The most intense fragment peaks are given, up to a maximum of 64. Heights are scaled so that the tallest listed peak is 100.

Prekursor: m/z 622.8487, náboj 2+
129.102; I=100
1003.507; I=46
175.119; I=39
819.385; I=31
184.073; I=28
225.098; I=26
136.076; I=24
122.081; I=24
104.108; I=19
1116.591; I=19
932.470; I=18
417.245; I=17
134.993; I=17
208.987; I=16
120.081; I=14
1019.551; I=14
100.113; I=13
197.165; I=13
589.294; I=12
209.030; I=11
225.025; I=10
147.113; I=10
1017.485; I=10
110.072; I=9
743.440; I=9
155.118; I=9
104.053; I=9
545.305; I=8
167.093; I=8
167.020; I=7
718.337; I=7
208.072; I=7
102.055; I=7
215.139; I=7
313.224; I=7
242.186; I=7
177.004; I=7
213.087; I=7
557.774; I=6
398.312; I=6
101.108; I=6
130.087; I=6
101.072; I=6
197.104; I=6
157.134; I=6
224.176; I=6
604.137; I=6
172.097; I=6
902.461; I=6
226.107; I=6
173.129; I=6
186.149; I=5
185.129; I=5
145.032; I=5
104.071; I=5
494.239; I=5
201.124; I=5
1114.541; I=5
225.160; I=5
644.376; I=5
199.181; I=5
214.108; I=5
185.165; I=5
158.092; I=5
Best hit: KLAITEGDLER, probability 99%
PTMs: none
Formula: C53H93N15O19
Calculated mass: 1243.6772 Da
Cleavages seen: 8 of 10
Order not shown by the fragments: G7-D8, L9-E10
Explained peaks: 175.119 is y1, 417.245 is y3, 589.294 is y5, 718.337 is y6, 819.385 is y7, 932.470 is y8, 1003.507 is y9, 1116.591 is y10, 242.186 is b2, 313.224 is b3, 158.092 is y1-NH3, 224.176 is b2-H2O, 225.160 is b2-NH3, 101.108 is a1, 102.055 is imm E

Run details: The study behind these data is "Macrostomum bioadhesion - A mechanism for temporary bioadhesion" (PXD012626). Source species: Macrostomum lignano. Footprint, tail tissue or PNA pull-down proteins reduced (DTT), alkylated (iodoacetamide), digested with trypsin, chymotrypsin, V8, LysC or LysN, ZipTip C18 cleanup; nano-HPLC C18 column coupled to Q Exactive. Recorded for this sample: strain: DV1. Proteins were subjected to digestion with trypsin. Spectra were acquired by HCD fragmentation; the instrument was Q Exactive.